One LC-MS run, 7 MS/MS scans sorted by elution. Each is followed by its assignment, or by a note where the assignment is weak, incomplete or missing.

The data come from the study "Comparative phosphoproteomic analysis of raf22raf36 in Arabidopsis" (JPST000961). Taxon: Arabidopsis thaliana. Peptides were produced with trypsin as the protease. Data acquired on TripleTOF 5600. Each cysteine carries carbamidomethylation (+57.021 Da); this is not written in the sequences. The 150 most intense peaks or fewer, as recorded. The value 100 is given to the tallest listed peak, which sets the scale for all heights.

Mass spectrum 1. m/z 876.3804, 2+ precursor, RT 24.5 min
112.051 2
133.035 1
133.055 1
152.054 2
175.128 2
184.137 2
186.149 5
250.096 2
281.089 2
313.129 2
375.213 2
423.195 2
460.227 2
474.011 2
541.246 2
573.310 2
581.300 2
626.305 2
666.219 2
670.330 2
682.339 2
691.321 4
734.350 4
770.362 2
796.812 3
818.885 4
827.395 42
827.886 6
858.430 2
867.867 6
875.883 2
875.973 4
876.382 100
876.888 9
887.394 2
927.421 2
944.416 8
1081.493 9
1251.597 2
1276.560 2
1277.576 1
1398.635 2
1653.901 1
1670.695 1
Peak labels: 887.394 (y(8)) | 944.416 (y(9) +G) | 1081.493 (y(10) +H) | 541.246 (y(10)++) | 1251.597 (y(12) +GI) | 626.305 (y(12)++) | 1398.635 (y(13) +F) | 927.421 (y(9)-NH3) | 691.321 (y(13)-NH3++) | 734.350 (y(14)-H3PO4++) | 460.227 (b(5)-H3PO4) | 573.310 (b(6)-H3PO4) | 827.395 (prec-H3PO4++) | 867.867 (prec-NH3++) | 876.382 (prec++) | 876.888 (prec++ 13C)
Call: SVS(+79.97)FGIHGNNNNNAAR (confidence 0.50); else S(+79.97)VSFGIHGNNNNNAAR (confidence 0.40)

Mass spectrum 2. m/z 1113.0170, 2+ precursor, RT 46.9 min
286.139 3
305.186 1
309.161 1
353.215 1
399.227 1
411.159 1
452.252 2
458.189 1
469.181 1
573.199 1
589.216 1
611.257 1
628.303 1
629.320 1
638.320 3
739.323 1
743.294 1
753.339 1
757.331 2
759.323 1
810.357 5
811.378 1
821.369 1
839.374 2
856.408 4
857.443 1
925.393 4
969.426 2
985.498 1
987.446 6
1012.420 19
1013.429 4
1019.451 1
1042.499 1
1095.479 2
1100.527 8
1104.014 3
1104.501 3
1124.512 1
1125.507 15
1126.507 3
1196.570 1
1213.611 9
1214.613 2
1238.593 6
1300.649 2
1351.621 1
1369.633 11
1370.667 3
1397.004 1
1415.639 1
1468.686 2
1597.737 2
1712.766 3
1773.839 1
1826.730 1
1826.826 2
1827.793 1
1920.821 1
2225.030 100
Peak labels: 305.186 (y(3) +TGK) | 452.252 (y(4) +F) | 638.320 (y(6) +GE) | 1124.512 (y(11)) | 286.139 (b(3) +DLG) | 399.227 (b(4) +I) | 628.303 (b(6) +ND) | 757.331 (b(7) +E) | 856.408 (b(8) +V) | 987.446 (b(9) +M) | 1100.527 (b(10) +L) | 1213.611 (b(11) +L) | 1300.649 (b(12) +S) | 1351.621 (y(13)-NH3) | 611.257 (b(6)-NH3) | 739.323 (b(7)-H2O) | 839.374 (b(8)-NH3) | 969.426 (b(9)-H2O) | 1196.570 (b(11)-NH3) | 1104.014 (prec-NH3++) | 458.189 (int. NDEV) | 1125.507 (y(11) 13C) | 1126.507 (y(11) 13C2) | 1214.613 (b(11) 13C)
Call: DLGINDEVMLLSDGNGEFTGK with an M+1 precursor (confidence 0.90)
PTMs: none
Monoisotopic mass: 2223.0365 Da

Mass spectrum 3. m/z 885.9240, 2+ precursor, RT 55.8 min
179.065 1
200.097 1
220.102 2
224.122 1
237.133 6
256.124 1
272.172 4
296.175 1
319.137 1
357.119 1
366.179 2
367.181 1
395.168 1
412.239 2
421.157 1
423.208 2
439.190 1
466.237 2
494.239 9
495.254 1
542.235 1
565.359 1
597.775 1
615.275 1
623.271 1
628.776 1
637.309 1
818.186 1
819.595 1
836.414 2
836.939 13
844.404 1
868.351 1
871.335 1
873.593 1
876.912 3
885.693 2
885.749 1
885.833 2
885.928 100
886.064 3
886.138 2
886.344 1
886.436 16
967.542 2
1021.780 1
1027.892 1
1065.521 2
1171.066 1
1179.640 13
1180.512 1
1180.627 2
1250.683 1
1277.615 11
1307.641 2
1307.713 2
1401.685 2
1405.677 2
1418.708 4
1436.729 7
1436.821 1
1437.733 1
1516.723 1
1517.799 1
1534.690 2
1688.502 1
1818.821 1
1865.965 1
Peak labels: 272.172 (y(2) +PR) | 1065.521 (y(9)) | 1277.615 (y(11) +PD) | 1405.677 (y(13) +GA) | 1534.690 (y(14) +E) | 237.133 (b(2) +VH) | 366.179 (b(3) +E) | 494.239 (b(5) +GA) | 421.157 (y(3)-H2O) | 412.239 (y(4)-H3PO4) | 967.542 (y(9)-H3PO4) | 1179.640 (y(11)-H3PO4) | 1250.683 (y(12)-H3PO4) | 1307.713 (y(13)-H3PO4) | 1436.729 (y(14)-H3PO4) | 1516.723 (y(14)-H2O) | 1401.685 (b(14)-H3PO4) | 836.939 (prec-H3PO4++) | 876.912 (prec-H2O++) | 885.928 (prec++) | 395.168 (int. HEGA) | 367.181 (b(3) 13C) | 1437.733 (y(14)-H3PO4 13C)
Call: VHEGAPDTEVLLAS(+79.97)PR (confidence 0.90)
PTMs: phosphorylation on S14
Monoisotopic mass: 1769.8349 Da

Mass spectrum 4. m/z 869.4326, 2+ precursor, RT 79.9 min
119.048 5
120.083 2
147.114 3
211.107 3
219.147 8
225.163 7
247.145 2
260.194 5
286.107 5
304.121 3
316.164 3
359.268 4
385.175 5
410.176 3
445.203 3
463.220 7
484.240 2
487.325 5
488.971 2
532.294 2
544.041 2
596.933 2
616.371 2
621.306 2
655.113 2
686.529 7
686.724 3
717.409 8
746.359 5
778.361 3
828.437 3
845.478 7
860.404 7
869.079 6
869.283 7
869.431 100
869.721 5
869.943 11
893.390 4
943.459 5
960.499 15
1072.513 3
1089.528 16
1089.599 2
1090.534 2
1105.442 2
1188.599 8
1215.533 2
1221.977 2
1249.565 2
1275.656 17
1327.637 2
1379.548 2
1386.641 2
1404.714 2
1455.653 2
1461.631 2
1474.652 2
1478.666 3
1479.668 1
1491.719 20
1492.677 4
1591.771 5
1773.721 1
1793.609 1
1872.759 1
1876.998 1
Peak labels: 147.114 (y(1) +K) | 260.194 (y(2) +L) | 359.268 (y(3) +V) | 487.325 (y(4) +Q) | 616.371 (y(5) +E) | 717.409 (y(6) +T) | 845.478 (y(7) +Q) | 960.499 (y(8) +D) | 1089.528 (y(9) +E) | 1188.599 (y(10) +V) | 1275.656 (y(11) +S) | 1404.714 (y(12) +E) | 1491.719 (y(13) +S) | 746.359 (y(13)++) | 247.145 (b(2) +FV) | 463.220 (b(4) +SE) | 778.361 (b(7) +SVE) | 893.390 (b(8) +D) | 1478.666 (b(13)) | 1591.771 (b(14) +L) | 828.437 (y(7)-NH3) | 943.459 (y(8)-NH3) | 1072.513 (y(9)-NH3) | 316.164 (b(3)-H2O) | 445.203 (b(4)-H2O) | 1461.631 (b(13)-NH3) | 219.147 (a(2)) | 869.431 (prec++) | 120.083 (imm. F) | 1090.534 (y(9) 13C) | 1479.668 (b(13) 13C)
Call: FVSESVEDQTEQVLK (confidence 0.99)
PTMs: none
Monoisotopic mass: 1736.8469 Da
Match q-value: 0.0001
From protein: Reactive Intermediate Deaminase A, chloroplastic (RIDA, Q94JQ4)
Location: 104-118

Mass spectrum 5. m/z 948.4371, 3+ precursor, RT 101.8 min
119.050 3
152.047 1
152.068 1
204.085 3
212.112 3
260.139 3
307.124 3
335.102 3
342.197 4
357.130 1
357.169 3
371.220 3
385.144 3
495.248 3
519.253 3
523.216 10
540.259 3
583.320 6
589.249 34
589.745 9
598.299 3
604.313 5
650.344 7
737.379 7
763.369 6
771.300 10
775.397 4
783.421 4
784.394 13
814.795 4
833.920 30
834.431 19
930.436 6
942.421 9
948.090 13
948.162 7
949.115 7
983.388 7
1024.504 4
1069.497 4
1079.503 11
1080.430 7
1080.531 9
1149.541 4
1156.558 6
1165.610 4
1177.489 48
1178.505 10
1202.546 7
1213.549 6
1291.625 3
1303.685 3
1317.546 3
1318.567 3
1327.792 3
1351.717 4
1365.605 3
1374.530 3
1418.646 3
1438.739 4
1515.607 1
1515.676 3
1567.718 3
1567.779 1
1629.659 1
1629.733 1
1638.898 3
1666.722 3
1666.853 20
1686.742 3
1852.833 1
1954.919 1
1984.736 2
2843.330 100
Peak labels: 604.313 (y(6)) | 771.300 (y(7) +S(+79.97)) | 983.388 (y(9) +PD) | 1080.430 (y(10) +P) | 1177.489 (y(11) +P) | 589.249 (y(11)++) | 1165.610 (b(11)) | 583.320 (b(11)++) | 1351.717 (b(12) +W) | 1438.739 (b(13) +S) | 1567.779 (b(14) +E) | 784.394 (b(14)++) | 1666.853 (b(15) +V) | 833.920 (b(15)++) | 1079.503 (y(11)-H3PO4) | 540.259 (y(11)-H3PO4++) | 775.397 (b(14)-H2O++) | 2843.330 (prec) | 589.745 (y(11)++ 13C)
Call: KPHTSTADLLTWSEVPPPDS(+79.97)PSSASR (confidence 0.70); else KPHTSTADLLTWSEVPPPDSPSS(+79.97)ASR (confidence 0.05); else KPHTSTADLLTWSEVPPPDSPSSAS(+79.97)R (confidence 0.05); else other (confidence 0.20)

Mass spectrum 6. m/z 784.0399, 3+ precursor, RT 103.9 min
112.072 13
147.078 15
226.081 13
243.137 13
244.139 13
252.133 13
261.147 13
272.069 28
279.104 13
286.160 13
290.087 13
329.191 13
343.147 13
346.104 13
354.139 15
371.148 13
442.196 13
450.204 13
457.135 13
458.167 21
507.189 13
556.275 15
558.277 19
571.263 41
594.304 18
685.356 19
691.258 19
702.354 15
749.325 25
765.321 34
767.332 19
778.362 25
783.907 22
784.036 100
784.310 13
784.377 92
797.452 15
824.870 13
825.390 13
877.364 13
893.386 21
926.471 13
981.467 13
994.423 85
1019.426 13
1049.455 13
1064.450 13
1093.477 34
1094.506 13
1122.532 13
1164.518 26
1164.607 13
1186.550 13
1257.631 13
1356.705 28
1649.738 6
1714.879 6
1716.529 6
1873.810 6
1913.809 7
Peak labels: 765.321 (y(6)) | 893.386 (y(7) +Q) | 994.423 (y(8) +T) | 1093.477 (y(9) +V) | 1164.518 (y(10) +A) | 824.870 (y(15)++) | 981.467 (y(18)++ +SLL) | 702.354 (b(6)) | 1257.631 (b(12)) | 1356.705 (b(13) +V) | 272.069 (b(2)-H2O) | 458.167 (b(4)-H2O) | 571.263 (b(5)-H2O) | 926.471 (b(8)-H2O) | 778.362 (prec-NH3+++) | 784.036 (prec+++) | 784.377 (prec+++ 13C)
Call: ECVSLLLENGAAVTQQNM(+15.99)DNK (confidence 0.90)
PTMs: oxidation on M18
Monoisotopic mass: 2349.0941 Da
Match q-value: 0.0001

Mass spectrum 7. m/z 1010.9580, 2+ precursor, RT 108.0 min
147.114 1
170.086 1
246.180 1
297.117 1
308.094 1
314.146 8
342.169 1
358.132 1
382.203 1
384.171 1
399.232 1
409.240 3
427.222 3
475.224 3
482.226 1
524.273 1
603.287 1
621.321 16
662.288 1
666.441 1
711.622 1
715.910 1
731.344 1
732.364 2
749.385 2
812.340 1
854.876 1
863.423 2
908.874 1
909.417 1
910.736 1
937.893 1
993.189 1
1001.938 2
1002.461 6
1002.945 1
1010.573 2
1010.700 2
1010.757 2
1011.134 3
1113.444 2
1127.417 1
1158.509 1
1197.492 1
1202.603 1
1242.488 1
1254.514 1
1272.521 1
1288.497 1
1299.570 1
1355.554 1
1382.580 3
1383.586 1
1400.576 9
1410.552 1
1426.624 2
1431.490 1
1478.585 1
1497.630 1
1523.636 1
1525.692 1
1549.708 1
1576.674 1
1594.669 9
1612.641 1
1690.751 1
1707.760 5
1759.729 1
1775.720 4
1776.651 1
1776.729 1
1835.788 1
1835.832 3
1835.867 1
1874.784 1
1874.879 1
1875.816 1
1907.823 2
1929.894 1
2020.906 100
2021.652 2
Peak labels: 147.114 (y(1) +K) | 246.180 (y(2) +V) | 409.240 (y(3) +Y) | 1382.580 (y(11)) | 1497.630 (y(12) +D) | 1594.669 (y(13) +P) | 1707.760 (y(14) +I) | 427.222 (b(4)) | 524.273 (b(5) +P) | 1612.641 (b(14)) | 1775.720 (b(15) +Y) | 1874.784 (b(16) +V) | 1576.674 (y(13)-H2O) | 1690.751 (y(14)-NH3) | 1001.938 (prec-H2O++) | 1383.586 (y(11) 13C) | 1776.729 (b(15) 13C)
Call: ESPIPDASELFT(+79.97)NMYVK (confidence 0.50); else ESPIPDAS(+79.97)ELFTNMYVK (confidence 0.30); else ESPIPDASELFTNMY(+79.97)VK (confidence 0.05)